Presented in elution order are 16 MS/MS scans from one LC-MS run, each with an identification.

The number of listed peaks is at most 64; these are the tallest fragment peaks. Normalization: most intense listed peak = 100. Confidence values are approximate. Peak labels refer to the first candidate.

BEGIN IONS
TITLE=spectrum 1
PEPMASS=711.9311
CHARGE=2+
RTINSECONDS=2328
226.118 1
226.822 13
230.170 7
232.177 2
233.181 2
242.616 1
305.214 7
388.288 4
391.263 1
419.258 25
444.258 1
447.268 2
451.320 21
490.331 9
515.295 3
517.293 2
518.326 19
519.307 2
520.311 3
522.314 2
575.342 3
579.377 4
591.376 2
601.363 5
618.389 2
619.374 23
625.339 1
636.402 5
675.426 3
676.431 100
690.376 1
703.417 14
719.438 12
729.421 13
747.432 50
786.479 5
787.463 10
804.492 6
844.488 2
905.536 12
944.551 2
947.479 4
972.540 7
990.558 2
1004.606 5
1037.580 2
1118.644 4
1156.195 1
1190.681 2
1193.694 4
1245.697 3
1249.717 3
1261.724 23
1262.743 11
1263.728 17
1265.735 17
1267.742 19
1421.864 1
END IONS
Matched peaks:
y3: 676.431
b4: 747.432
b1: 419.258
b3: 619.374
y1: 451.320
b2: 518.326
p-17^2: 703.417
b4-18: 729.421
y5: 905.536
a4: 719.438
y4-17: 787.463
a2: 490.331
tag ion: 305.214
b6: 972.540
y4: 804.492
y6: 1004.606
y4-18: 786.479
b3-18: 601.363
y2: 579.377
b5: 844.488
a3: 591.376
a6: 944.551
int(QP): 226.118
a1: 391.263
Best candidate: [+304.2071]-NVTQPQK[+304.2071]
Est. probability: 0.99
Competing matches: none
PTMs: a TMTpro tag on the N-terminus and a TMTpro tag on K7
Calculated monoisotopic mass: 1421.8488 Da
Share of listed intensity explained: 67%
Protein match: PilZ domain-containing protein (Bd2717, Q6MJQ3)

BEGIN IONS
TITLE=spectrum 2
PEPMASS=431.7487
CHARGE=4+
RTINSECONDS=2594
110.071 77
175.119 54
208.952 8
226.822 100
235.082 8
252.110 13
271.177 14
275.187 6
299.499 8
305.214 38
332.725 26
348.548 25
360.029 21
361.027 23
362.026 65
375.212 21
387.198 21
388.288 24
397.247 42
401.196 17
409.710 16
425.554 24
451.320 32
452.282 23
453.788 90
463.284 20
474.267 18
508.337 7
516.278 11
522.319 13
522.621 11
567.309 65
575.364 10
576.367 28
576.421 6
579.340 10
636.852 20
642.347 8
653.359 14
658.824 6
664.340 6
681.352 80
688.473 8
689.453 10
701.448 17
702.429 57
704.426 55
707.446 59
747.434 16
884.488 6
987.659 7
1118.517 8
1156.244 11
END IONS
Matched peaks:
y5^2: 453.788
b3: 681.352
H immonium: 110.071
b2: 567.309
y4^2: 397.247
tag ion: 305.214
y1: 451.320
y3^2: 332.725
y6^3: 348.548
b1: 452.282
y8^2: 636.852
b4-17^2: 401.196
b4^2: 409.710
a3: 653.359
y6^2: 522.319
y7^2: 579.340
Best candidate: [+304.2071]-FDNHLEGRK[+304.2071]
Est. probability: 0.99
Competing matches: none
PTMs: a TMTpro tag on the N-terminus and a TMTpro tag on K9
Calculated monoisotopic mass: 1722.9662 Da
Share of listed intensity explained: 43%
Protein match: CheW2 protein (cheW2, Q6MJF0)

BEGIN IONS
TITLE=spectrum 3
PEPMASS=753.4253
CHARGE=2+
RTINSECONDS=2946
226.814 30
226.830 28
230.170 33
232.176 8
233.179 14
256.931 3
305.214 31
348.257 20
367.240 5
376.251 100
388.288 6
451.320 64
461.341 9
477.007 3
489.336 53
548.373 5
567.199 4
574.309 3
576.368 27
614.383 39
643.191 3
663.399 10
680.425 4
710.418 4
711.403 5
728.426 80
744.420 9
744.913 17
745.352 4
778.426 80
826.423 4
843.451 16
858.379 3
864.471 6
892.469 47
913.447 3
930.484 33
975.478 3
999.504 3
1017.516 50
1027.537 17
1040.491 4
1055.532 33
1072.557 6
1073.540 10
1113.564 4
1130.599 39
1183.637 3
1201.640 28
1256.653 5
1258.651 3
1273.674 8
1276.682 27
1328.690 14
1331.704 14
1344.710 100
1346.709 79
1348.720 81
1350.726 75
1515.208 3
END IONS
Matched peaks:
b1: 376.251
y3: 728.426
b5: 778.426
y1: 451.320
b2: 489.336
y6: 1017.516
b6: 892.469
y2: 614.383
y7: 1130.599
b7: 1055.532
y5: 930.484
tag ion: 305.214
b3: 576.368
a1: 348.257
a7: 1027.537
p-17^2: 744.913
y4: 843.451
b4: 663.399
p-18^2: 744.420
a2: 461.341
a6: 864.471
y3-17: 711.403
a3: 548.373
y7-17: 1113.564
y4-17: 826.423
y3-18: 710.418
y6-18: 999.504
Best candidate: [+304.2071]-ALSSDNYK[+304.2071]
Est. probability: 0.99
Competing matches: none
PTMs: a TMTpro tag on the N-terminus and a TMTpro tag on K8
Calculated monoisotopic mass: 1504.8383 Da
Share of listed intensity explained: 57%
Protein match: Aminoglycoside phosphotransferase domain-containing protein (Bd0154, Q6MRD4)

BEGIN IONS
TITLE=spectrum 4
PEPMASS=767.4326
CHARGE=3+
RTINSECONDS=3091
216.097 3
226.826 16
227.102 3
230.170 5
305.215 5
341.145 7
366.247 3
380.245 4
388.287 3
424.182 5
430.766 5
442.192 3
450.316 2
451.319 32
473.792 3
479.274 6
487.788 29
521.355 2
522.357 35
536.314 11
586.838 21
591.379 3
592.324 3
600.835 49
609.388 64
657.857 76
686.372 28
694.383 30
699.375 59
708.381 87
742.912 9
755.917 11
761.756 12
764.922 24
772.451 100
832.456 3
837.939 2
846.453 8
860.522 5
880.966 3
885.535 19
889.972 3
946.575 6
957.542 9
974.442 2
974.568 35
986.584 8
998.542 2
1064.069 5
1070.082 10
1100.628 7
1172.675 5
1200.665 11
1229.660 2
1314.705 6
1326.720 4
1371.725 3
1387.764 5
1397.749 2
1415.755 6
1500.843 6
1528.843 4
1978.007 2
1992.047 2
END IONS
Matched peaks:
y4: 772.451
b10^2: 708.381
b9^2: 657.857
y3: 609.388
b10-18^2: 699.375
b8^2: 600.835
b6: 974.568
y2: 522.357
y1: 451.319
b6^2: 487.788
b11^2: 764.922
y5: 885.535
p-17^3: 761.756
b7^2: 536.314
b11-18^2: 755.917
b8: 1200.665
b6-17: 957.542
y6: 986.584
b12^2: 846.453
y7: 1100.628
int(NPE): 341.145
a6: 946.575
b9: 1314.705
b6-17^2: 479.274
b10: 1415.755
a11: 1500.843
a8: 1172.675
tag ion: 305.215
a10: 1387.764
b5^2: 430.766
b5: 860.522
y9: 1326.720
b4^2: 380.245
b11: 1528.843
int(PE): 227.102
b13-18^2: 880.966
b13^2: 889.972
int(TNPE): 442.192
b8-17^2: 592.324
int(TN): 216.097
y3-18: 591.379
b10-18: 1397.749
b12-17^2: 837.939
y8: 1229.660
Best candidate: [+304.2071]-RQAVTNPENTIYSAK[+304.2071]
Est. probability: 0.99
Competing matches: none
PTMs: a TMTpro tag on the N-terminus and a TMTpro tag on K15
Calculated monoisotopic mass: 2299.2781 Da
Share of listed intensity explained: 83%
Protein match: Chaperone protein DnaK (dnaK, Q6MNF8)

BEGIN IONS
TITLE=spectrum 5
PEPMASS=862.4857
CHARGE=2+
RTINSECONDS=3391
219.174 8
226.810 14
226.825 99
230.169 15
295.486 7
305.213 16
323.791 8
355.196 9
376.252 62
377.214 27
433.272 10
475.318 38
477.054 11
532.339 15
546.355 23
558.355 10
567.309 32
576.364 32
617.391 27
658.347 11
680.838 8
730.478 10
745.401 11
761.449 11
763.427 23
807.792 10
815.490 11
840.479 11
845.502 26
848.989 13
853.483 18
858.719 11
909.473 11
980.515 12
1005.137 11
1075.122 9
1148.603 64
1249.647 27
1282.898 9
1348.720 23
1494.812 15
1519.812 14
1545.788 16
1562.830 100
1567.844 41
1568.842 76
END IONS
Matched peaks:
y11: 1148.603
b1: 376.252
b2: 475.318
b3: 576.364
y12: 1249.647
y13: 1348.720
p-18^2: 853.483
tag ion: 305.213
y9: 980.515
b6: 815.490
y8: 909.473
y6-17: 658.347
b3-18: 558.355
Best candidate: [+304.2071]-AVTPAAYATGQTLR
Est. probability: 0.90
Competing matches: none
PTMs: a TMTpro tag on the N-terminus
Calculated monoisotopic mass: 1722.9589 Da
Share of listed intensity explained: 31%
Protein match: Cell wall surface anchor family protein (Bd1712, Q6MMC4)

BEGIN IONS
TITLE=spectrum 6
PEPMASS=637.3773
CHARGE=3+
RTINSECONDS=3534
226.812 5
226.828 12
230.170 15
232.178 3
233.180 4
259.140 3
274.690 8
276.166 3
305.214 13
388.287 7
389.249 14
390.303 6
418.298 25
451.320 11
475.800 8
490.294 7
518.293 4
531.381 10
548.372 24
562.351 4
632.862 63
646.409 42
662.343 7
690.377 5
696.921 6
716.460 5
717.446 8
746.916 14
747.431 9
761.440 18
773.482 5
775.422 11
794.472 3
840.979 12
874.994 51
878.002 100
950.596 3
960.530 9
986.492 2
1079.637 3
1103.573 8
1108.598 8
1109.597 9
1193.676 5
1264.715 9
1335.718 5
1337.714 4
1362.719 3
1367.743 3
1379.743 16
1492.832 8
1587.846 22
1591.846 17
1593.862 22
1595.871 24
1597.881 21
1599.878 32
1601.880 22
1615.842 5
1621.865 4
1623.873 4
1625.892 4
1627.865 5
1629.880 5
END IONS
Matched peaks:
y8^2: 632.862
b3: 646.409
b1: 418.298
b8^2: 761.440
y9: 1379.743
y3: 389.249
y10^2: 746.916
tag ion: 305.214
b2: 531.381
b6: 960.530
int(ANEK[+304.2071]): 747.431
y8: 1264.715
y10: 1492.832
y5^2: 475.800
b4: 717.446
b7^2: 696.921
a1: 390.303
y9^2: 690.377
y7: 1193.676
y4: 518.293
y5: 950.596
y2-17: 259.140
y2: 276.166
y6: 1079.637
y9-17: 1362.719
Best candidate: [+304.2071]-LIDANEK[+304.2071]ELTR
Est. probability: 0.99
Competing matches: none
PTMs: a TMTpro tag on the N-terminus and a TMTpro tag on K7
Calculated monoisotopic mass: 1909.1130 Da
Share of listed intensity explained: 37%
Protein match: RNA polymerase sigma factor SigA (rpoD, Q6MR57)

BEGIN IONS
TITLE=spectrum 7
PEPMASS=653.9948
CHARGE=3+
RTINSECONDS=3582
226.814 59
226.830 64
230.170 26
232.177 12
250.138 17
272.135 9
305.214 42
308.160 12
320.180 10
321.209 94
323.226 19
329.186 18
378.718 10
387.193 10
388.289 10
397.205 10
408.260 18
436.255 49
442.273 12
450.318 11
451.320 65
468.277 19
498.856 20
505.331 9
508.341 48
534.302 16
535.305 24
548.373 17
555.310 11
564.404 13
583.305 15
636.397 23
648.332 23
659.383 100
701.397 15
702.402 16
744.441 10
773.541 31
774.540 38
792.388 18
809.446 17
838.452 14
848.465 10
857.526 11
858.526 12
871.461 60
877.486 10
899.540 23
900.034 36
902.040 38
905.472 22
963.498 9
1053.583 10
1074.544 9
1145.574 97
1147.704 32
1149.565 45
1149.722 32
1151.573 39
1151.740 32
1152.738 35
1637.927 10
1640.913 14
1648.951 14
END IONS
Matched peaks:
y1: 451.320
y2: 508.341
tag ion: 305.214
p-17^3: 648.332
b1: 468.277
y4: 809.446
Best candidate: [+304.2071]-YM[+15.9949]ASQSYDWGK[+304.2071]
Est. probability: 0.90
Competing matches: none
PTMs: a TMTpro tag on the N-terminus, oxidation on M2 and a TMTpro tag on K11
Calculated monoisotopic mass: 1958.9693 Da
Share of listed intensity explained: 13%
Protein match: Outer membrane protein beta-barrel domain-containing protein (Bd1100, Q6MNX7)

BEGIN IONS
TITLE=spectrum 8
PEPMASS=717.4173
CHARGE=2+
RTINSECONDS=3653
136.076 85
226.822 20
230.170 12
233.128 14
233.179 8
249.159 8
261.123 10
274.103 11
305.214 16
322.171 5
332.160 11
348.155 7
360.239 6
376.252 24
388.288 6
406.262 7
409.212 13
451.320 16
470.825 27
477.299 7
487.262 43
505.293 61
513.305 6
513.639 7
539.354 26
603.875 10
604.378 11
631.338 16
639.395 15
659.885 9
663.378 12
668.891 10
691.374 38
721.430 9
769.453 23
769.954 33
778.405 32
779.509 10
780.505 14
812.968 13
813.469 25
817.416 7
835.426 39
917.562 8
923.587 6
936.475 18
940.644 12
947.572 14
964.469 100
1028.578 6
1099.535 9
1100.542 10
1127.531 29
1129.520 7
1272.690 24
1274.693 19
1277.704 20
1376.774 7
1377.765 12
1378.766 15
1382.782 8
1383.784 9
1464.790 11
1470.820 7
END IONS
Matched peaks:
y5: 487.262
tag ion: 305.214
b6: 947.572
b10^2: 659.885
b1: 406.262
y10: 1028.578
Best candidate: [+304.2071]-TVLTIDTGGRP
Est. probability: 0.90
Competing matches: none
PTMs: a TMTpro tag on the N-terminus
Calculated monoisotopic mass: 1432.8210 Da
Share of listed intensity explained: 8%
Protein match: Microcin C7 self-immunity protein (mccF, Q6MLQ7)

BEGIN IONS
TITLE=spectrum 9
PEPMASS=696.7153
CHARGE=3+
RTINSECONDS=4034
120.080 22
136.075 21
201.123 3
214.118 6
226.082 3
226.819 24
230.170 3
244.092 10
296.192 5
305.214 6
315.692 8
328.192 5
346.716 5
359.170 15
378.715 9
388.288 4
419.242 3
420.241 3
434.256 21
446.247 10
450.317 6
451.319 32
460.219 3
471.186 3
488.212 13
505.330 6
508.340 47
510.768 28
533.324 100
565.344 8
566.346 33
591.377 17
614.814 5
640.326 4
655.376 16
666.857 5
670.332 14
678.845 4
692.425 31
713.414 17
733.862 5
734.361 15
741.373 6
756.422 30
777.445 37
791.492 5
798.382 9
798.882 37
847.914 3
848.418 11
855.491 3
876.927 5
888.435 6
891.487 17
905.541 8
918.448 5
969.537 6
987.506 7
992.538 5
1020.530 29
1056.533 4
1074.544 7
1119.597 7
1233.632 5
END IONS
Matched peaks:
b2: 533.324
y2: 508.340
b4: 777.445
y1: 451.319
y4-64: 692.425
y4: 756.422
b6: 1020.530
F immonium: 120.080
b1: 434.256
y3-64: 591.377
b5: 891.487
y3: 655.376
int(PFN): 359.170
int(PFNE): 488.212
int(NE): 244.092
y4^2: 378.715
y6-64: 905.541
b7: 1119.597
y6: 969.537
int(VN): 214.118
a2: 505.330
tag ion: 305.214
b8: 1233.632
y4-64^2: 346.716
a6: 992.538
y3^2: 328.192
y3-64^2: 296.192
y5-64: 791.492
int(NE-18): 226.082
y5-18^2: 419.242
int(VT): 201.123
y5: 855.491
Best candidate: [+304.2071]-EVPFNEVNVTM[+15.9949]GK[+304.2071]
Est. probability: 0.99
Competing matches: none
PTMs: a TMTpro tag on the N-terminus, oxidation on M11 and a TMTpro tag on K13
Calculated monoisotopic mass: 2087.1218 Da
Share of listed intensity explained: 62%
Protein match: DNA-directed RNA polymerase subunit beta' (rpoC, Q6MJ10)
Another precursor seems to contribute: [+304.2071]-DGYTFVSHQQEVGTGYFDK[+304.2071] [z=4] - y2 566.346, b3 640.326, y3 713.414, b4 741.373, b5 888.435, b6 987.506, b7 1074.544

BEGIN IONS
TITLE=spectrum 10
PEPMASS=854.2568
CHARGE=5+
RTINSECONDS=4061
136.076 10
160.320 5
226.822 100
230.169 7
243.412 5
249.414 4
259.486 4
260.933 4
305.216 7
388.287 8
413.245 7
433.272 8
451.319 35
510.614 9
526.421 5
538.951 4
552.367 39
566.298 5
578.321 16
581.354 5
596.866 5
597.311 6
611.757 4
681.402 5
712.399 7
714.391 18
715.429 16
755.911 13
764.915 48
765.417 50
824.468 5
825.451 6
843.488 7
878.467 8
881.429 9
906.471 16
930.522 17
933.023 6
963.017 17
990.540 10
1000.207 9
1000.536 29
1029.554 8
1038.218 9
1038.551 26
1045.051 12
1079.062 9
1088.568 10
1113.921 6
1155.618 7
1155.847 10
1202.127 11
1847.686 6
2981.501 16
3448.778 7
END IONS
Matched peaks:
b8^2 M+1: 765.417
b8^2: 764.915
y2: 552.367
y1: 451.319
b18^3 M+1: 1000.536
b19^3 M+1: 1038.551
b7^2: 714.391
y5: 930.522
b12^2: 963.017
y3: 715.429
y7^2: 578.321
b11^2: 906.471
b8-18^2: 755.911
b16^2: 1202.127
y11^2: 990.540
Y immonium: 136.076
b14-18^2: 1079.062
b19^3: 1038.218
b18^3: 1000.207
b5: 881.429
b1: 433.272
tag ion: 305.216
y4-18^2: 413.245
y7: 1155.618
y4: 843.488
y10^2: 933.023
Best candidate: [+304.2071]-QFEGDNK[+304.2071]TPEGLYSIDYK[+304.2071]NPQSQYTK[+304.2071]
Est. probability: 0.99
Competing matches: none
PTMs: a TMTpro tag on the N-terminus, a TMTpro tag on K7, a TMTpro tag on K18 and a TMTpro tag on K26
Calculated monoisotopic mass: 4266.2591 Da
Share of listed intensity explained: 61%
Protein match: L,D-TPase catalytic domain-containing protein (Bd2061, Q6MLF0)

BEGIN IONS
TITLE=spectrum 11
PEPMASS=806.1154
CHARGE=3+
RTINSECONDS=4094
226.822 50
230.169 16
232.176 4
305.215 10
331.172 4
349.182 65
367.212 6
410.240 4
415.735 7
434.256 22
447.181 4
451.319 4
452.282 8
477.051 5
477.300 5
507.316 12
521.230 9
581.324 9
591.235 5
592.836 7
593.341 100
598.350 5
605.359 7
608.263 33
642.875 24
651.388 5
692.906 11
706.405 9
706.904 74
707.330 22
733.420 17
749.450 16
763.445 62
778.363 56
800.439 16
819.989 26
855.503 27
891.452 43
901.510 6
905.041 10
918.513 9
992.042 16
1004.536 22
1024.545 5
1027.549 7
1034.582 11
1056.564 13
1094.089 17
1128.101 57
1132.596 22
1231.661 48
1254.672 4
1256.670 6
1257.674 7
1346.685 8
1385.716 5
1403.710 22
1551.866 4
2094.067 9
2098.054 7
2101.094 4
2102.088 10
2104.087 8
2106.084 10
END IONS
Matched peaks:
b5^2: 593.341
b7^2: 706.904
y3: 349.182
b8^2: 763.445
y8: 778.363
y12: 1231.661
y9: 891.452
y6: 608.263
b10^2: 855.503
b9^2: 819.989
b6^2: 642.875
y10: 1004.536
y11: 1132.596
y14: 1403.710
y7: 707.330
b1: 434.256
y16^2: 992.042
p-17^3: 800.439
b3^2: 507.316
b14^2: 1034.582
tag ion: 305.215
b11^2: 905.041
b2: 581.324
y5: 521.230
y15^2: 918.513
y13: 1346.685
int(K[+304.2071]GD): 605.359
y6-17: 591.235
y3-18: 331.172
y4-17: 447.181
Best candidate: [+304.2071]-EFK[+304.2071]GDVQLIAVSGDSSR
Est. probability: 0.99
Competing matches: none
PTMs: a TMTpro tag on the N-terminus and a TMTpro tag on K3
Calculated monoisotopic mass: 2415.3255 Da
Share of listed intensity explained: 69%
Protein match: Thiol:disulfide interchange protein tlpA (resA, Q6MJ38)

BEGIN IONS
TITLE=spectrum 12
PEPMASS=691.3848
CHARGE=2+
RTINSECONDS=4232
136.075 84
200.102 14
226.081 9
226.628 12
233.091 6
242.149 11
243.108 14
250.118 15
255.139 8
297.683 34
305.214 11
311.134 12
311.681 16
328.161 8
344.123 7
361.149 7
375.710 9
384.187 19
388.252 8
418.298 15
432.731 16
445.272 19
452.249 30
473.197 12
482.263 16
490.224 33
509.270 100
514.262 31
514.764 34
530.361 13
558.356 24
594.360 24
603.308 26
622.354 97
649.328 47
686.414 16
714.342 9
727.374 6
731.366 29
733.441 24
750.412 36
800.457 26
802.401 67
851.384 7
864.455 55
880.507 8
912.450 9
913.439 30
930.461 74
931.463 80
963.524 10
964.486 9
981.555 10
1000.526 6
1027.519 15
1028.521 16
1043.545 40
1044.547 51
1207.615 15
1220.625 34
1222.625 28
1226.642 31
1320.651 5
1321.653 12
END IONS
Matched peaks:
y5: 649.328
b4: 733.441
y3-17: 384.187
b1: 418.298
tag ion: 305.214
b6: 981.555
b5: 880.507
y7: 851.384
Best candidate: [+304.2071]-LISDFTPER
Est. probability: 0.90
Competing matches: none
PTMs: a TMTpro tag on the N-terminus
Calculated monoisotopic mass: 1380.7574 Da
Share of listed intensity explained: 9%
Protein match: Penicillin-binding protein 1A (mrcA, Q6MRC8)
Another precursor seems to contribute: [+304.2071]-M[+15.9949]GLQNYLQAQIREEG [z=3] - y4 490.224, b2 509.270, y5 603.308, b3 622.354, y6 731.366, b4 750.412, y7 802.401, b5 864.455, y8 930.461, b6 1027.519, y9 1043.545, y11 1320.651

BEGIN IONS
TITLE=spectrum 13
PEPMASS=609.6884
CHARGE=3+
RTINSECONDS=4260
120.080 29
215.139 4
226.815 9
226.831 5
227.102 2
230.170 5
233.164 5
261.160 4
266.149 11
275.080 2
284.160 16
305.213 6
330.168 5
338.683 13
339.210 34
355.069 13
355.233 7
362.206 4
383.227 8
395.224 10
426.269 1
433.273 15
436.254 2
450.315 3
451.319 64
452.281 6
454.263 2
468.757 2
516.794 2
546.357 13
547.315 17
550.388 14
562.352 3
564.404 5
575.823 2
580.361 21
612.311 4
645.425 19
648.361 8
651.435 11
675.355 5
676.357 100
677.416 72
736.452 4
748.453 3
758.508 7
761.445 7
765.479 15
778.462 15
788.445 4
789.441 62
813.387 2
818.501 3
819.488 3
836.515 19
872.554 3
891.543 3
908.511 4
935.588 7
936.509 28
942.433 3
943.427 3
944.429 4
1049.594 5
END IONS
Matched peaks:
b4: 676.357
y3: 677.416
y1: 451.319
b5: 789.441
y3^2: 339.210
F immonium: 120.080
b6: 936.509
y2: 580.361
b3: 547.315
y4: 778.462
b2: 433.273
a4: 648.361
a5: 761.445
tag ion: 305.213
int(IF-28): 233.164
b7: 1049.594
int(LT): 215.139
int(FLT): 362.206
a6: 908.511
int(IF): 261.160
y2-18: 562.352
y5: 891.543
int(PE): 227.102
Best candidate: [+304.2071]-GANEIFLTPEK[+304.2071]
Est. probability: 0.99
Competing matches: none
PTMs: a TMTpro tag on the N-terminus and a TMTpro tag on K11
Calculated monoisotopic mass: 1826.0435 Da
Share of listed intensity explained: 65%
Protein match: Putative cytochrome c biogenesis protein (Bd1604, Q6MMM2)

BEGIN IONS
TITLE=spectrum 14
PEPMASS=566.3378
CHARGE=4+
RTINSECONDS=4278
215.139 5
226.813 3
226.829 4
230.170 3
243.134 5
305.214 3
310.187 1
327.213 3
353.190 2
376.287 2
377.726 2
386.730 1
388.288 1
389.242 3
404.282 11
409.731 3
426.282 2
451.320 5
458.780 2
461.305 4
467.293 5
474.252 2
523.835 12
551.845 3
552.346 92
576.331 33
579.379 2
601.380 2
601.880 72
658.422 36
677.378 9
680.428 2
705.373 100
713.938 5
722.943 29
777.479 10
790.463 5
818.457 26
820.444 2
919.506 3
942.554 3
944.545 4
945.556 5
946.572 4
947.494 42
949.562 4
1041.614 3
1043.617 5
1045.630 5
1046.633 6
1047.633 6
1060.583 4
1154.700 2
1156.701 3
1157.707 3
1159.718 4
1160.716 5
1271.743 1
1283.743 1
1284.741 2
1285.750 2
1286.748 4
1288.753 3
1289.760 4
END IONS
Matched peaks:
b4: 705.373
y7^2: 552.346
y8^2: 601.880
b6: 947.494
y9^2: 658.422
b3: 576.331
y10^2: 722.943
b5: 818.457
y6^2: 523.835
b1: 404.282
y4: 777.479
a4: 677.378
int(EI-28): 215.139
y1: 451.320
y5^2: 467.293
int(EI): 243.134
y10-18^2: 713.938
a5: 790.463
b2: 461.305
b7: 1060.583
int(GIR): 327.213
tag ion: 305.214
y4^2: 389.242
a6: 919.506
y5-17^2: 458.780
y2: 579.379
int(VGIR): 426.282
a1: 376.287
y3: 680.428
Best candidate: [+304.2071]-VGDEIEIVGIRPTQK[+304.2071]
Est. probability: 0.99
Competing matches: none
PTMs: a TMTpro tag on the N-terminus and a TMTpro tag on K15
Calculated monoisotopic mass: 2261.3240 Da
Share of listed intensity explained: 83%
Protein match: Elongation factor Tu (tuf, Q6MJ00)

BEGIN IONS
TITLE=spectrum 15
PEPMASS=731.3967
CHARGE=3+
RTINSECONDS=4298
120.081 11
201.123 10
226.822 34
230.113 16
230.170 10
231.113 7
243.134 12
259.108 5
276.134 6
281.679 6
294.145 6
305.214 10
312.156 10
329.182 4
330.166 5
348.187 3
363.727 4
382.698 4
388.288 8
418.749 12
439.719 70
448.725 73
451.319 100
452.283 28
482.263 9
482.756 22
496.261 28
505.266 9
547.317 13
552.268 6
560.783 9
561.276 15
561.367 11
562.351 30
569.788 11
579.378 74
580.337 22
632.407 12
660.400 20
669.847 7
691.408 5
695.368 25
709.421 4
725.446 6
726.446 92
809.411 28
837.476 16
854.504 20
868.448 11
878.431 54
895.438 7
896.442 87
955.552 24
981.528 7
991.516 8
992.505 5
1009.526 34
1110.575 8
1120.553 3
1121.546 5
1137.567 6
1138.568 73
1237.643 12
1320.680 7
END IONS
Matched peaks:
y1: 451.319
y3: 726.446
b5: 896.442
y2: 579.378
b7: 1138.568
b5-18: 878.431
b6: 1009.526
y2-17: 562.351
b4: 809.411
b1: 452.283
b3: 695.368
y5: 955.552
b2: 580.337
y4: 854.504
y4-17: 837.476
int(TQ): 230.113
b8: 1237.643
int(LE): 243.134
y2-18: 561.367
a5: 868.448
F immonium: 120.081
tag ion: 305.214
int(SLE-18): 312.156
int(SL): 201.123
b6-18: 991.516
a7: 1110.575
a6: 981.528
b9-18: 1320.680
int(QF): 276.134
y2-17^2: 281.679
int(SLE): 330.166
b6-17: 992.505
b7-17: 1121.546
y3^2: 363.727
y3-17: 709.421
int(VTQ): 329.182
b7-18: 1120.553
Best candidate: [+304.2071]-FQDNSLEVTQFQK[+304.2071]
Est. probability: 0.99
Competing matches: none
PTMs: a TMTpro tag on the N-terminus and a TMTpro tag on K13
Calculated monoisotopic mass: 2191.1770 Da
Share of listed intensity explained: 68%
Protein match: DNA mismatch repair protein MutL (mutL, Q6MMR0)

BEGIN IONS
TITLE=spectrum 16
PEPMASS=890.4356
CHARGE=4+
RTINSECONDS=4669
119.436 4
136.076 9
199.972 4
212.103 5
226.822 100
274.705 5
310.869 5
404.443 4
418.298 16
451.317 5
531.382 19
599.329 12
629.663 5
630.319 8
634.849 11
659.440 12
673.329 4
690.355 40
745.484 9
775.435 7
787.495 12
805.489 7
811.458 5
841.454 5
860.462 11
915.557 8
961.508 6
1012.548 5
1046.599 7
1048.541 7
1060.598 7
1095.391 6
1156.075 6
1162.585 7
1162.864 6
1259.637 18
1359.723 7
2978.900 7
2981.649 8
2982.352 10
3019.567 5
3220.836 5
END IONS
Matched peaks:
y6: 690.355
b2: 531.382
y12: 1259.637
b1: 418.298
b3: 659.440
b4: 787.495
y8: 860.462
Y immonium: 136.076
b5: 915.557
y12^2: 630.319
b9: 1359.723
y11: 1162.585
b6: 1046.599
y10: 1048.541
y9: 961.508
int(PN): 212.103
y6-17: 673.329
Best candidate: [+304.2071]-LLQQQMQGQQQEDYGGYPNSTGLPEAAFR
Est. probability: 0.90
Competing matches: none
PTMs: a TMTpro tag on the N-terminus
Calculated monoisotopic mass: 3557.7170 Da
Share of listed intensity explained: 44%
Protein match: Protein BatD (batD, Q6MJI6)

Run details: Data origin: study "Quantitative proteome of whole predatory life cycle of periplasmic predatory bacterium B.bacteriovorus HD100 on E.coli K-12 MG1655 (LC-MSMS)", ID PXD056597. Sample from Bdellovibrio bacteriovorus HD100. Sample details: strain: HD100 and K-12 MG1655; material: cell pellet; genotype: wild type; medium: Ca/HEPES buffer. The protein sample was treated with trypsin for digestion. Acquisition was done on Orbitrap Fusion Lumos.